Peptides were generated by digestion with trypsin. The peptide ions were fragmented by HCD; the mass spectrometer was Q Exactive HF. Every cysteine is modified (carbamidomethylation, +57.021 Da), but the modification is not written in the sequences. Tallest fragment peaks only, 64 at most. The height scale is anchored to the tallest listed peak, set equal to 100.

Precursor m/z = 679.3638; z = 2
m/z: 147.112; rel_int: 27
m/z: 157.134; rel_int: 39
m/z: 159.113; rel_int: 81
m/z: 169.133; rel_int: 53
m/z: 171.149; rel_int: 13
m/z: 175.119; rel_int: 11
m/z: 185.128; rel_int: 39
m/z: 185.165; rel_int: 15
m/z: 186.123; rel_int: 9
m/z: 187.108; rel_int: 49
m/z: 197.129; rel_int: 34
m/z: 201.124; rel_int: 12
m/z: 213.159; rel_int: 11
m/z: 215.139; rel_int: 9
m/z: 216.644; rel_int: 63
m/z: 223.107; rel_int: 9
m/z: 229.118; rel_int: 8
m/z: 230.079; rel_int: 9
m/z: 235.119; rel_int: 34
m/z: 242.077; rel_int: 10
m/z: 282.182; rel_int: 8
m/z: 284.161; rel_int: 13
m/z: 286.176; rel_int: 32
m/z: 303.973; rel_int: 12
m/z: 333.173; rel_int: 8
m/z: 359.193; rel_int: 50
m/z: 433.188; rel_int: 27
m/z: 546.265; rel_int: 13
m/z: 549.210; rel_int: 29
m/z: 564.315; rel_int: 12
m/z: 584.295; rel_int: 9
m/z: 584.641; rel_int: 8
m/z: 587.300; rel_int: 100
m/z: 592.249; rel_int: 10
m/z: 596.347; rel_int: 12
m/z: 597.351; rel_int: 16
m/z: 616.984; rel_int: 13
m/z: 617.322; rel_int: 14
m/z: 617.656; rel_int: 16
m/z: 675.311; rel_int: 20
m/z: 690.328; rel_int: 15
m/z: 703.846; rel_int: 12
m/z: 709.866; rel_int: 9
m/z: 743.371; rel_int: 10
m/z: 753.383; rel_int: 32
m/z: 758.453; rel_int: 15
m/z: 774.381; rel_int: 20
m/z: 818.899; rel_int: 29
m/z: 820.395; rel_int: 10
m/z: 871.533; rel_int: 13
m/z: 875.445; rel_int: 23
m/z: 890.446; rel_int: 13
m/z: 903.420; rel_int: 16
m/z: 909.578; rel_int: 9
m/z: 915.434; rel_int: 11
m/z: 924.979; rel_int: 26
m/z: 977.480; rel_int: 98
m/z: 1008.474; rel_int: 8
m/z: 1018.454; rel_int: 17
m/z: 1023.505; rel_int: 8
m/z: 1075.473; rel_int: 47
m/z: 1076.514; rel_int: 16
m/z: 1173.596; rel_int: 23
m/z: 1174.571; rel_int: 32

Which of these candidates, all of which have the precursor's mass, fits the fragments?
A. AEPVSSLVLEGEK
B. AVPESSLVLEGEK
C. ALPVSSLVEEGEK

C, ALPVSSLVEEGEK.

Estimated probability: 99%
Identified fragments: y11 2+ 587.300, y9 977.480, b2 185.128, a2 157.134, y1 147.112, y11 1173.596, y6 690.328, y8 890.446, internal PVS 284.161, b3 282.182, y3 333.173